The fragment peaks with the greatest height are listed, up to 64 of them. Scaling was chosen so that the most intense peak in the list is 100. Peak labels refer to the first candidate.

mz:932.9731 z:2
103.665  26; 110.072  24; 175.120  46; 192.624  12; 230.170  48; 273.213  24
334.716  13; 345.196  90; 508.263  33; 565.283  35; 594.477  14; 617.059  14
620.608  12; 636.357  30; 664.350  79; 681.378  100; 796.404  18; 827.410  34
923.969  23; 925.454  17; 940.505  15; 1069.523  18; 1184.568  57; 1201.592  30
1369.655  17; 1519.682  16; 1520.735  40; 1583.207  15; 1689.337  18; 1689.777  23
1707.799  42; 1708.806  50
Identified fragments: y1 = 175.120, y6 = 681.378, y7 = 796.404, y8 = 925.454, y10 = 1201.592, y13 = 1520.735, b1 = 345.196, b2 = 508.263, b3 = 565.283, b4 = 664.350, b5 = 827.410, b6 = 940.505, b7 = 1069.523, b8 = 1184.568, b10 = 1369.655, a4 = 636.357, prec-H2O²⁺ = 923.969, imm H = 110.072, tag ion = 230.170
First choice: (+229.16)-DYGVYLEDQGHALR [confident, 99%]
Modified residues: a TMT 6/10/11-plex tag on the N-terminus
Chemical formula: C80[13C]4H126N21[15N]O26
Calculated monoisotopic mass: 1863.9318 Da
Precursor mass error: -0.1 ppm
Share of listed intensity explained: 73%
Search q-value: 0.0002
Protein match: thioredoxin-dependent peroxiredoxin (PRDX4, A0A8V0XCV1)
Location: 197-210
Protein's organism: Gallus gallus
Neutral mass: 1863.932 Da
Residues the ladder does not order: Q9-G10, H11-L13

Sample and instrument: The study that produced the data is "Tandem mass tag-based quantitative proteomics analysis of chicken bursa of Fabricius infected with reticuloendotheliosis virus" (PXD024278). organism=Gallus gallus. Sample conditions: strain: specific-pathogen-free chicken; material: bursa of Fabricius; fraction: 5. The protease here was trypsin. The instrument in this experiment was Q Exactive Plus; ions were fragmented by HCD.